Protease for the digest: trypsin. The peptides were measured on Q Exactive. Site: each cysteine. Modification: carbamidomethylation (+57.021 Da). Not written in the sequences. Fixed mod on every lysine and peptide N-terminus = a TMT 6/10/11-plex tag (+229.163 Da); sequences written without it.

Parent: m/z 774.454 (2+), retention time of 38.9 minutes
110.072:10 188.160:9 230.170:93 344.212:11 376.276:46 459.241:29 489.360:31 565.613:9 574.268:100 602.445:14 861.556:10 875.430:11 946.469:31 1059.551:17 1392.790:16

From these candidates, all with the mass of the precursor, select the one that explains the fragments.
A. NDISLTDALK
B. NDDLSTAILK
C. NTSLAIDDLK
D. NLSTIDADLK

Pick B, NDDLSTAILK. Matching b and y ions: 5 for A, 10 for B, 4 for C and 4 for D.

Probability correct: 99%
Identified fragments: cleaved tag 230.17, b1 344.21, y1 376.28, b2 459.24, y2 489.36, b3 574.27, y3 602.45, y6 861.56, b6 875.43, b7 946.47, b8 1059.55